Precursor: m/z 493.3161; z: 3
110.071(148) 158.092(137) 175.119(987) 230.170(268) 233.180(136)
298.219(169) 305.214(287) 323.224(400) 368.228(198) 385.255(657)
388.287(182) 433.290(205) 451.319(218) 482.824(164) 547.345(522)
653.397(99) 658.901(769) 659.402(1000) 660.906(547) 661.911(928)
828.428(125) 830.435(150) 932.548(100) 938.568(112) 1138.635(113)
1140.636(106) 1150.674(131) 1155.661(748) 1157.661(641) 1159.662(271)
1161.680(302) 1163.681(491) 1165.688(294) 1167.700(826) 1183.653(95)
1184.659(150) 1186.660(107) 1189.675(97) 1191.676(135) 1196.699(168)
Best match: [TMTpro]-QK[TMTpro]VEPLR (95%)
PTMs: a TMTpro tag on the N-terminus and a TMTpro tag on K2; Calculated monoisotopic mass: 1476.9273 Da; Error: -0.6 ppm; Matched intensity: 24%; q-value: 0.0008; Protein match: Apolipoprotein A-I (APOA1, P02647); Protein positions: 141-147
Assignments:
110.071(148)(unassigned) 158.092(137)(y_1-NH3) 175.119(987)(y_1) 230.170(268)(unassigned) 233.180(136)(unassigned)
298.219(169)(unassigned) 305.214(287)(cleaved tag) 323.224(400)(unassigned) 368.228(198)(y_3-NH3) 385.255(657)(y_3)
388.287(182)(unassigned) 433.290(205)(b_2++) 451.319(218)(unassigned) 482.824(164)(b_3++) 547.345(522)(b_4++)
653.397(99)(unassigned) 658.901(769)(unassigned) 659.402(1000)(unassigned) 660.906(547)(unassigned) 661.911(928)(unassigned)
828.428(125)(unassigned) 830.435(150)(unassigned) 932.548(100)(unassigned) 938.568(112)(unassigned) 1138.635(113)(unassigned)
1140.636(106)(unassigned) 1150.674(131)(unassigned) 1155.661(748)(unassigned) 1157.661(641)(unassigned) 1159.662(271)(unassigned)
1161.680(302)(unassigned) 1163.681(491)(unassigned) 1165.688(294)(unassigned) 1167.700(826)(unassigned) 1183.653(95)(unassigned)
1184.659(150)(unassigned) 1186.660(107)(unassigned) 1189.675(97)(unassigned) 1191.676(135)(unassigned) 1196.699(168)(unassigned)

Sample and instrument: The specimen is from Homo sapiens. The peptides result from digestion with trypsin. Spectra from Orbitrap Exploris 480, fragmentation method HCD.